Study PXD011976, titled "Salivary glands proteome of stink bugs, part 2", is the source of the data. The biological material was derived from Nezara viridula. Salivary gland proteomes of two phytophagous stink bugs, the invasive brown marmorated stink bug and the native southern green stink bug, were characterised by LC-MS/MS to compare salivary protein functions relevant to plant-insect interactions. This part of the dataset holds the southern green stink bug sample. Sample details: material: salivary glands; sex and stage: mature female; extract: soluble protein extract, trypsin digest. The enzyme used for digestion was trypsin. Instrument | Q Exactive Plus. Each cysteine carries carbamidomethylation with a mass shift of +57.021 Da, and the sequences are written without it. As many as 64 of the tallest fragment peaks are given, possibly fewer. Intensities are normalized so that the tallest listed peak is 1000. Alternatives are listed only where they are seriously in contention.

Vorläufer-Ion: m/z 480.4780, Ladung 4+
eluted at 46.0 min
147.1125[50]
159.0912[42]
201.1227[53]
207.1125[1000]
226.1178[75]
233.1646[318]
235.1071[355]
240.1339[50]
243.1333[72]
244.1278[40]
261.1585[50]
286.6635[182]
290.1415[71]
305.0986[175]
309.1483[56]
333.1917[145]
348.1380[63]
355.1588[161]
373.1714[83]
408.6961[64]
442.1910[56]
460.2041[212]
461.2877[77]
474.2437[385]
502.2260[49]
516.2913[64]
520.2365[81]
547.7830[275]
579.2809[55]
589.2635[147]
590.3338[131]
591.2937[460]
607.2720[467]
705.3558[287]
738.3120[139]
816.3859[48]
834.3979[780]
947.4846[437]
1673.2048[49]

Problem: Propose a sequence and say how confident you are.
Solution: DKESFMSFIEDEKWK
Confidence in the match: 0.99

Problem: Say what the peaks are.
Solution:
147.11  y1
159.09  immonium W
207.11  int SF-CO
226.12  b2-H2O
233.16  int FI-CO
235.11  int SF
243.13  int IE
244.13  b2
261.16  int FI
286.66  y4-H2O++
333.19  y2
355.16  b3-H2O
373.17  b3
408.70  y6-H2O++
442.19  b4-H2O
460.20  b4
461.29  y3
474.24  y7++
547.78  y8++
579.28  a5
589.26  b5-H2O
590.33  y4
591.29  y9++
607.27  b5
705.36  y5
738.31  b6
816.39  y6-H2O
834.40  y6
947.48  y7